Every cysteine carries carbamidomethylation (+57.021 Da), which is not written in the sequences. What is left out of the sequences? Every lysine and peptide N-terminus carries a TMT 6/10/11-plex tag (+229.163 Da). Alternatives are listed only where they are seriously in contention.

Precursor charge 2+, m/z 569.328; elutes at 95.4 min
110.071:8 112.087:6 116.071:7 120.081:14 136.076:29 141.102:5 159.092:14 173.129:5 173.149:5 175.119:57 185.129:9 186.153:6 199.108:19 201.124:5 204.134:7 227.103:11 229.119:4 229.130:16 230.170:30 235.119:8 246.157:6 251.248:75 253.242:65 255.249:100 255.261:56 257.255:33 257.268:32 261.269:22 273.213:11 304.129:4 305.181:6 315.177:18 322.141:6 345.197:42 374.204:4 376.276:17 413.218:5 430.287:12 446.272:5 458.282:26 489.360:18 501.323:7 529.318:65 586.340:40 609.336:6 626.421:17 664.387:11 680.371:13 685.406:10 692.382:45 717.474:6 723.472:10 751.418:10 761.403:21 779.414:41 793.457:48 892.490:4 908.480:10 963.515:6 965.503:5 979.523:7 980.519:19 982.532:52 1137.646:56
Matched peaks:
112.087,immonium R-NH3
136.076,immonium Y
175.119,y1
229.130,y2-NH3
230.170,whole tag
246.157,y2
304.129,AYS-H2O internal
322.141,AYS internal
345.197,b1
430.287,a2
446.272,y4
458.282,b2
501.323,a3
529.318,b3
609.336,y5
664.387,a4
680.371,y6
692.382,b4
751.418,a5
761.403,b5-H2O
779.414,b5
793.457,y7
892.490,b6
1137.646,prec
ID: DLAYSLAR
Estimated confidence: 99%
PTMs: only the fixed ones | Elemental formula: C48[13C]4H85N12[15N]O15 | Calculated monoisotopic mass: 1136.6393 Da | Share of listed intensity explained: 42% | Protein match: Acyl-CoA dehydrogenase family member 11-like (A0A3Q2CU91) | Residues: 570-577

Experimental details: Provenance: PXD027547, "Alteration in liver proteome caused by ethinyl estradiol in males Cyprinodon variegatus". The specimen is from Cyprinodon variegatus. Conditions of this sample: run type: fraction series; material: liver; sex: male; TMT mix: 5 ethinyl estradiol 100 ng/L pools and 5 solvent control (DMSO) pools; time: 7 days exposure. Proteolytic enzyme: trypsin. Mass spectrometer used: LTQ Orbitrap Elite.